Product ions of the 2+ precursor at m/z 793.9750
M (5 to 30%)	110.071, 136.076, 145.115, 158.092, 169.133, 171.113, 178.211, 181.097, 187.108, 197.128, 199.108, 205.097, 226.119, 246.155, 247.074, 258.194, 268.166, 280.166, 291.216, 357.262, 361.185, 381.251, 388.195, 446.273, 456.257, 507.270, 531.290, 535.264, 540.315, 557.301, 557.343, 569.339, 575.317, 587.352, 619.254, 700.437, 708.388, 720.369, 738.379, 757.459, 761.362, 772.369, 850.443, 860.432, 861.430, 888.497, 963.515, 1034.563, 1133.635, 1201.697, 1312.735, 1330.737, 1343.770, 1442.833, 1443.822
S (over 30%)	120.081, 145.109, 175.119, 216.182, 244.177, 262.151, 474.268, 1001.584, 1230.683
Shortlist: {"(itraq4)-VIPVALFNIVDSR": "firm"}
PTMs: an iTRAQ 4-plex tag on the N-terminus
Elemental formula: C71[13C]3H123N18[15N]O19
Calculated monoisotopic mass: 1585.9314 Da
Mass error: +2.6 ppm
Protein's organism: Mus musculus
Order not fixed by the main ion series: A5-L6, F7-D11
Peak identities: 175.12 -> y1; 262.15 -> y2; 850.44 -> y7; 1034.56 -> y9; 1133.64 -> y10; 1230.68 -> y11; 1343.77 -> y12; 244.18 -> b1; 357.26 -> b2; 158.09 -> y1-NH3; 216.18 -> a1; 268.17 -> PVA internal; 381.25 -> IPVA internal; 474.27 -> FNIV internal; 120.08 -> imm F; 145.11 -> intact tag

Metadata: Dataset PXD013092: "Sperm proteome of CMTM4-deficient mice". The specimen is from Mus musculus. The digestion used trypsin. Instrument of acquisition: Q Exactive.